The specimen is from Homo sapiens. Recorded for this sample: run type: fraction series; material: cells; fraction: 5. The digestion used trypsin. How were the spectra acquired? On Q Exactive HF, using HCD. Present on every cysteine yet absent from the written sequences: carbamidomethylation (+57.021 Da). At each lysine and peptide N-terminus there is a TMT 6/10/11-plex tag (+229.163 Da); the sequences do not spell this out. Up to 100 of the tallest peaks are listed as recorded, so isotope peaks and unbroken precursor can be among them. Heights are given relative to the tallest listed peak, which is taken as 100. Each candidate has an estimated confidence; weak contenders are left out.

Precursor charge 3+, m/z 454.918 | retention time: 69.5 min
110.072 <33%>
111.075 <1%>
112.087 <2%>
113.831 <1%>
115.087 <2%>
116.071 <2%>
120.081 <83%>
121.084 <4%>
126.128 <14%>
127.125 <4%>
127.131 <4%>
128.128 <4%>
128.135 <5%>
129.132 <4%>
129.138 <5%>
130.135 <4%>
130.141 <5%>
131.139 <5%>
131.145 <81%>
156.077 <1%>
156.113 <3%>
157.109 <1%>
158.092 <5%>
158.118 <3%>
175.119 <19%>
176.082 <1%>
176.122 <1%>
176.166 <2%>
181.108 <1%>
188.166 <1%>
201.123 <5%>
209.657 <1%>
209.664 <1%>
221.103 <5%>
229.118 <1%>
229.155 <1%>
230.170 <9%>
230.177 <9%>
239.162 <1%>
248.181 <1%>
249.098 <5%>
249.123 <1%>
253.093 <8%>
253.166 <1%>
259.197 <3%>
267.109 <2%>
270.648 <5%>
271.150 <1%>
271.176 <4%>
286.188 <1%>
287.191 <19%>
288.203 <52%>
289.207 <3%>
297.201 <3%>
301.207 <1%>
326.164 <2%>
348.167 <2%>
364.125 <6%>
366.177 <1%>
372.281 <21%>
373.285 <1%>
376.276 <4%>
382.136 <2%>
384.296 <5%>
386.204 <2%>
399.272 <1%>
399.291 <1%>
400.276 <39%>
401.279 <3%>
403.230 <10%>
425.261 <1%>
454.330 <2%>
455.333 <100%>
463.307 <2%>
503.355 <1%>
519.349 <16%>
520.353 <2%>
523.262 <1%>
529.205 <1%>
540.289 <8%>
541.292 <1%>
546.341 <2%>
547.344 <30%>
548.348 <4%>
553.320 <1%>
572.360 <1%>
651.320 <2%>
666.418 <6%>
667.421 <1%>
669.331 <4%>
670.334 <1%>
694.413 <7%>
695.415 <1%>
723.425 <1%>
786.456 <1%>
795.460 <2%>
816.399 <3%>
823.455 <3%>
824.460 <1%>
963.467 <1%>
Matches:
1. GLFFEHDLR (prob. 0.99)
Explained intensity: 77%; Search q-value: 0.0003; Protein's organism: Homo sapiens; Neutral mass: 1361.732 Da
Ions assigned: 175.119 -> y1 | 288.203 -> y2 | 403.230 -> y3 | 540.289 -> y4 | 270.648 -> y4^2+ | 669.331 -> y5 | 816.399 -> y6 | 963.467 -> y7 | 287.191 -> b1 | 400.276 -> b2 | 547.344 -> b3 | 694.413 -> b4 | 823.455 -> b5 | 157.109 -> y1-18 | 158.092 -> y1-17 | 271.176 -> y2-17 | 386.204 -> y3-17 | 523.262 -> y4-17 | 651.320 -> y5-18 | 326.164 -> y5-18^2+ | 259.197 -> a1 | 372.281 -> a2 | 519.349 -> a3 | 666.418 -> a4 | 795.460 -> a5 | 201.123 -> internal DL-28 | 229.118 -> internal DL | 249.098 -> internal EH-18 | 253.093 -> internal HD | 267.109 -> internal EH | 364.125 -> internal EHD-18 | 366.177 -> internal HDL | 382.136 -> internal EHD | 529.205 -> internal FEHD | 110.072 -> Imm-H | 112.087 -> Imm-R-17 | 120.081 -> Imm-F | 230.170 -> tag ion | 126.128 -> reporter ion | 127.125 -> reporter ion | 127.131 -> reporter ion | 128.128 -> reporter ion | 128.135 -> reporter ion | 129.132 -> reporter ion | 129.138 -> reporter ion | 130.135 -> reporter ion | 130.141 -> reporter ion | 131.139 -> reporter ion | 131.145 -> reporter ion | 111.075 -> Imm-H isotope | 121.084 -> Imm-F isotope | 176.122 -> y1 isotope | 271.150 -> y4^2+ isotope | 289.207 -> y2 isotope | 373.285 -> a2 isotope | 401.279 -> b2 isotope | 520.353 -> a3 isotope | 541.292 -> y4 isotope | 548.348 -> b3 isotope | 667.421 -> a4 isotope | 670.334 -> y5 isotope | 695.415 -> b4 isotope | 824.460 -> b5 isotope